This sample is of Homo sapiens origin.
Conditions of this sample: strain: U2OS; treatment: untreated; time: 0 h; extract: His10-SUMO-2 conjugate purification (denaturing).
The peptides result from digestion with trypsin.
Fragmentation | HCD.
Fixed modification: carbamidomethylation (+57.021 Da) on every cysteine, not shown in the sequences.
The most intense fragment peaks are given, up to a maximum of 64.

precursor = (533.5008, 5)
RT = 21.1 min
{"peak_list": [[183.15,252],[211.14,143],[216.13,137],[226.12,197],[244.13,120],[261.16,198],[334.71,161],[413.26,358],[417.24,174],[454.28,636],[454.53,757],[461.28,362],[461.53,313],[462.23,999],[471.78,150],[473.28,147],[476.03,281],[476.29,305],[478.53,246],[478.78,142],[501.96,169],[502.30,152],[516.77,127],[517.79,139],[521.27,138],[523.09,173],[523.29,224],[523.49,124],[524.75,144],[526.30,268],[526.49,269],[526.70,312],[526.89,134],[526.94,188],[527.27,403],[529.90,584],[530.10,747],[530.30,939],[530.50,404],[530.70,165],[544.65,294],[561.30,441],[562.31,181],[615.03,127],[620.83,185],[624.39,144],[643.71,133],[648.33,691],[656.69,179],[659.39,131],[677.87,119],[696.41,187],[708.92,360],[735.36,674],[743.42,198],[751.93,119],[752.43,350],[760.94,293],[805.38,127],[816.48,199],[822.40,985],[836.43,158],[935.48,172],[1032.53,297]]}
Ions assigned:
mz,ion
261.16,y2 +NK
462.23,y4 +SN
561.30,y5 +V
648.33,y6 +S
735.36,y7 +S
822.40,y8 +S
935.48,y9 +L
1032.53,y10 +P
516.77,y10(2+)
656.69,y18(3+)
413.26,b3 +RQK
696.41,b6 +PSV
417.24,b7(2+) +H
659.39,b11(2+)
708.92,b12(2+) +V
752.43,b13(2+) +S
501.96,b13(3+)
816.48,b14(2+) +K
544.65,b14(3+)
643.71,b17(3+) +PLS
244.13,y2-NH3
805.38,y8-NH3
530.30,b9-NH3(2+)
743.42,b13-H2O(2+)
529.90,prec-H2O(5+)
530.10,prec-NH3(5+)
183.15,int. PL-CO
211.14,int. PL
216.13,int. SK
Leading candidate: RQKPSVHSRQLVSKPLSSSVSNNK
ID confidence: high
Other possibilities: none found
Calculated monoisotopic mass: 2662.4627 Da
Precursor mass error: +1.8 ppm
Share of listed intensity explained: 56%
Bonds covered: 14 of 23
From protein: YTH domain-containing protein 1 (YTHDC1, Q96MU7)
Organism: Homo sapiens
Measured neutral mass: 2662.468 Da